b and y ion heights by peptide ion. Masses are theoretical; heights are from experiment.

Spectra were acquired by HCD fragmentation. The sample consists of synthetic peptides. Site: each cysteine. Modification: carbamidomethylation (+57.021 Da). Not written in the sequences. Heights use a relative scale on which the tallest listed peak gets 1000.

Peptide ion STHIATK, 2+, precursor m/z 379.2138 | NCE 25
147.113 : 217 y(1)
189.087 : 175 b(2)
248.160 : 122 y(2)
285.174 : 1000 y(5)++
319.198 : 243 y(3)
326.146 : 271 b(3)
335.698 : 317 y(6)++
432.282 : 349 y(4)
439.230 : 153 b(4)
510.267 : 143 b(5)
569.341 : 553 y(5)
611.315 : 80 b(6)
670.388 : 41 y(6)

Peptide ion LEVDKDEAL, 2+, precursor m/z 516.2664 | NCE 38
132.102 : 583 y(1)
203.139 : 158 y(2)
243.134 : 1000 b(2)
342.202 : 32 b(3)
575.304 : 215 y(5)
690.330 : 231 y(6)
700.351 : 71 b(6)
789.399 : 286 y(7)
829.394 : 56 b(7)
900.431 : 73 b(8)
918.441 : 108 y(8)

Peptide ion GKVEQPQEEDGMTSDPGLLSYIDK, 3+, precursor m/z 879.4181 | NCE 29
147.113 : 142 y(1)
186.124 : 99 b(2)
262.140 : 160 y(2)
285.192 : 82 b(3)
414.235 : 60 b(4)
503.284 : 418 y(9)++
538.287 : 66 y(4)
542.293 : 208 b(5)
625.319 : 243 y(5)
720.358 : 63 y(13)++
738.403 : 243 y(6)
767.405 : 103 b(7)
1005.562 : 1000 y(9)
1025.490 : 106 b(9)
1047.980 : 62 y(19)++
1120.589 : 107 y(10)
1140.517 : 80 b(10)
1197.538 : 188 b(11)
1207.620 : 196 y(11)
1308.668 : 161 y(12)
1328.579 : 67 b(12)

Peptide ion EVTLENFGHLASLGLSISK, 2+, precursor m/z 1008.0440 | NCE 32
147.113 : 233 y(1)
229.118 : 315 b(2)
234.145 : 1000 y(2)
330.166 : 554 b(3)
347.229 : 259 y(3)
434.261 : 644 y(4)
443.250 : 116 b(4)
547.345 : 121 y(5)
563.335 : 59 y(11)++
572.293 : 135 b(5)
591.846 : 24 y(12)++
604.366 : 586 y(6)
606.306 : 21 b(11)++
649.822 : 24 b(12)++
665.380 : 24 y(13)++
686.336 : 60 b(6)
717.451 : 197 y(7)
722.401 : 269 y(14)++
734.875 : 75 b(14)++
786.923 : 196 y(15)++
791.417 : 23 b(15)++
804.483 : 582 y(8)
833.404 : 110 b(7)
834.933 : 27 b(16)++
843.465 : 246 y(16)++
875.520 : 715 y(9)
890.425 : 33 b(8)
893.989 : 524 y(17)++
943.523 : 73 y(18)++
988.604 : 487 y(10)
1027.484 : 381 b(9)
1125.663 : 396 y(11)
1140.568 : 340 b(10)
1182.684 : 816 y(12)
1211.605 : 328 b(11)
1298.638 : 178 b(12)
1329.753 : 391 y(13)
1411.722 : 125 b(13)
1443.795 : 478 y(14)
1468.743 : 193 b(14)
1572.838 : 351 y(15)
1581.827 : 153 b(15)
1668.859 : 117 b(16)
1685.922 : 76 y(16)
1781.943 : 66 b(17)
1786.970 : 61 y(17)